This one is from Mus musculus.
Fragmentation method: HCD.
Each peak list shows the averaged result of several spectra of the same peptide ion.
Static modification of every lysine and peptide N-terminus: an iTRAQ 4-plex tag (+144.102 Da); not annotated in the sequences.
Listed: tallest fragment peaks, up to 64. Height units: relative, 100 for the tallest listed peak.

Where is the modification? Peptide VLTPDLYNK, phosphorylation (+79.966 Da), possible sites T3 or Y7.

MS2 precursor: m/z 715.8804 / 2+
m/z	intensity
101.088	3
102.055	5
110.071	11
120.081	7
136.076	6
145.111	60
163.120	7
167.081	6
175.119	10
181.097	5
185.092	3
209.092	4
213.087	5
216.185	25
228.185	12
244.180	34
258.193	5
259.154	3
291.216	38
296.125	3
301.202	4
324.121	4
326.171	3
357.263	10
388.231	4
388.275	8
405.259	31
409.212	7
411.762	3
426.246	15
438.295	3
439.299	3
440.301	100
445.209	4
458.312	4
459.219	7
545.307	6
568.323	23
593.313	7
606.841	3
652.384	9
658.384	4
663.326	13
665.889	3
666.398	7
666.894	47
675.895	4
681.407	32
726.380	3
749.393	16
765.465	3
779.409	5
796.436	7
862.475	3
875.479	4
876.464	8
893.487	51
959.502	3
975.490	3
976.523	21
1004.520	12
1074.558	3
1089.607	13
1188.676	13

T3 is the modified position, so the peptide reads VLT[+79.9663]PDLYNK. y_3 at 568.323, y_4 at 681.407 and y_6 at 893.487: consistent with T3, not with Y7.

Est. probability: 99%
Explained peaks: 440.301 -> b_3-H3PO4; 145.111 -> tag ion; 893.487 -> y_6; 666.894 -> precursor-H3PO4(2+); 291.216 -> y_1; 244.180 -> b_1; 681.407 -> y_4; 405.259 -> y_2; 216.185 -> a_1; 568.323 -> y_3; 976.523 -> y_7-H3PO4; 1089.607 -> y_8-H3PO4; 357.263 -> b_2; 652.384 -> b_5-H3PO4; 876.464 -> y_6-NH3; 796.436 -> y_5; 545.307 -> y_8-H3PO4(2+); 136.076 -> imm. Y; 779.409 -> y_5-NH3; 213.087 -> internal PD; 388.231 -> y_2-NH3; 875.479 -> y_6-H2O; 326.171 -> internal PDL; 185.092 -> internal PD-CO; 765.465 -> b_6-H3PO4